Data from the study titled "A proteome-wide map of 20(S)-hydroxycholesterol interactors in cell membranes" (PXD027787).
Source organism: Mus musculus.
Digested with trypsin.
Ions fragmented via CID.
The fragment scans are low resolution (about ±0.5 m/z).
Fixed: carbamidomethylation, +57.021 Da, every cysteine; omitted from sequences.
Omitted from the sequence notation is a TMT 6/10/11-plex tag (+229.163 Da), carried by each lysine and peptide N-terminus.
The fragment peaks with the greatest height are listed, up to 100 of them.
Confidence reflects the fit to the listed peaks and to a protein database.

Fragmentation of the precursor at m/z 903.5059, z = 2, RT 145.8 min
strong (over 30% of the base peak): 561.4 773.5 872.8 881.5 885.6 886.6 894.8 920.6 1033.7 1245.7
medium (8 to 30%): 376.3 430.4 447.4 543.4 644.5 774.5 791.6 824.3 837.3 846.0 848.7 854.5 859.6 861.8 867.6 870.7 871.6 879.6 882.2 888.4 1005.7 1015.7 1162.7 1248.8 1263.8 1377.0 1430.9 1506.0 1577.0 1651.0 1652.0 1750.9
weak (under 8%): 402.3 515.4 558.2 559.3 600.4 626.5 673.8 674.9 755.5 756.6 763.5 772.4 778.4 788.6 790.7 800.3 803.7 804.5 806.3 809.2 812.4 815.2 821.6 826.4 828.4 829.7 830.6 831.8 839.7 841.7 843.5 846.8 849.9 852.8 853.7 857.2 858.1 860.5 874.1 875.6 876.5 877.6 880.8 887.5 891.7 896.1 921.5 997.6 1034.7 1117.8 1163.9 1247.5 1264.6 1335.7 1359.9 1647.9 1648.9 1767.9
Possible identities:
* AELTFELPDNAK, almost certain
Mods: only the fixed ones | Monoisotopic mass: 1804.9977 Da | Precursor mass error: -0.2 ppm | Matched intensity: 55% | Backbone bonds with an ion: 10 of 11 | From protein: Transmembrane emp24 domain-containing protein 3 (Tmed3, Q78IS1) | Protein's organism: Mus musculus | Precursor neutral mass: 1804.997 Da | Termini: one end was not made by the enzyme
Interpreted peaks: y1 = 376.3 | y2 = 447.4 | y3 = 561.4 | y5 = 773.5 | y6 = 886.6 | y7 = 1015.7 | y8 = 1162.7 | y9 = 1263.8 | y10 = 1377.0 | y11 = 1506.0 | b2 = 430.4 | b3 = 543.4 | b4 = 644.5 | b5 = 791.6 | b6 = 920.6 | b7 = 1033.7 | b9 = 1245.7 | b11 = 1430.9 | y5-H2O = 755.5 | y5-NH3 = 756.6 | y7-H2O = 997.6 | b4-H2O = 626.5 | a2 = 402.3 | a3 = 515.4 | a5 = 763.5 | a7 = 1005.7 | parent-H2O 2+ = 894.8 | y5 isotope = 774.5 | y6 isotope = 887.5 | b6 isotope = 921.5 | b7 isotope = 1034.7 | y8 isotope = 1163.9 | y9 isotope = 1264.6